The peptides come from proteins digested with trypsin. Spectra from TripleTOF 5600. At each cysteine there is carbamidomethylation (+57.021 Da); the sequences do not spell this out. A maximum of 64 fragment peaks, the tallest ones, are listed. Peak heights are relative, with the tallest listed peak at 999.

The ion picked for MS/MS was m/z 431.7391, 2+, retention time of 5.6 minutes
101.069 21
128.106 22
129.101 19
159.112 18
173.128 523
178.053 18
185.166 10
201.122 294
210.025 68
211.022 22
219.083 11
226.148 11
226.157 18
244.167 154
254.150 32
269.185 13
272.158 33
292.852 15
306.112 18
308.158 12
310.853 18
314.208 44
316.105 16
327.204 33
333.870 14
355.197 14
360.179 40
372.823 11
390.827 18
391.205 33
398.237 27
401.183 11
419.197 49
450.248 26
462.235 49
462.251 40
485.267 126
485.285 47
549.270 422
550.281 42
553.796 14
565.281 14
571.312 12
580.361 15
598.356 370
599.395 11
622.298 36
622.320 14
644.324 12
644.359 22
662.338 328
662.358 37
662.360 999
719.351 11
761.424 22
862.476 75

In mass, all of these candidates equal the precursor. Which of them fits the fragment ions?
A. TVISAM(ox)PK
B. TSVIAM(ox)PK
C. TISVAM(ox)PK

A, that is, TVISAM(ox)PK. b and y ion matches: 8 for A, 4 for B and 4 for C.

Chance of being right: 0.99
Matched peaks: a2+ 173.128 | b2+ 201.122 | y2-H2O+ 226.157 | y2+ 244.167 | int. SAM(ox) 306.112 | b3+ 314.208 | y3-CH4SO+ 327.204 | y3+ 391.205 | int. ISAM(ox) 419.197 | y4+ 462.235 | y5+ 549.270 | y6-CH4SO+ 598.356 | y6+ 662.358 | y7+ 761.424 | precursor+ 862.476